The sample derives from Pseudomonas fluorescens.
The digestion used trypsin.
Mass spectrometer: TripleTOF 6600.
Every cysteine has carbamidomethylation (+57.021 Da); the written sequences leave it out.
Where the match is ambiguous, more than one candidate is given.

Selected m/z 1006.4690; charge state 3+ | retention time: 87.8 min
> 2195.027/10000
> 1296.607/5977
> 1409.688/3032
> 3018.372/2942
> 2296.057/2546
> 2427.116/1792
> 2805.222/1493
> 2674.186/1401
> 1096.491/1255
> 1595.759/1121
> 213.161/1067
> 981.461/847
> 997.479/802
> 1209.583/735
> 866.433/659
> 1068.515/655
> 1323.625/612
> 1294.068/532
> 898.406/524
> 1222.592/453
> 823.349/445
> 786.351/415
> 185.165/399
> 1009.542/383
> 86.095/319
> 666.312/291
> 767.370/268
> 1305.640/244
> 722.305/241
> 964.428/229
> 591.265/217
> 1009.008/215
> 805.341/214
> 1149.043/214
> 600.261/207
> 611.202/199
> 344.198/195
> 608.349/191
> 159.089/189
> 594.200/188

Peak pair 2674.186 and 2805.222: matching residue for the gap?
The residue mass of methionine (M) is 131.040, which matches the gap of 131.036.

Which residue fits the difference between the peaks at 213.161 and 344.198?
That is a gap of 131.037, so it matches methionine (M) (residue mass 131.040).

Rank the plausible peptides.
  IVMSCMTPATDNTWISIDDEESKAFR (prob. 0.90)

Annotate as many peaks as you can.
- L/I immonium, 86.095
- W immonium, 159.089
- a2, 185.165
- b2, 213.161
- b3, 344.198
- b5, 591.265
- internal PATDNT, 600.261
- y5, 608.349
- b6, 722.305
- b7-H2O, 805.341
- b7, 823.349
- y7, 866.433
- y8-NH3, 964.428
- y8, 981.461
- y9, 1096.491
- y10, 1209.583
- y22²⁺, 1294.068
- y11, 1296.607
- y12, 1409.688
- y13, 1595.759
- y19, 2195.027
- y20, 2296.057
- y21, 2427.116
- y23, 2674.186
- y24, 2805.222
Looks chimeric with: GRYVVENFQETPSVGDGLAVMTEAYQR [z=3] - y6 767.370, y7 898.406, y8 997.479, y9 1068.515, b10 1222.592, b11 1323.625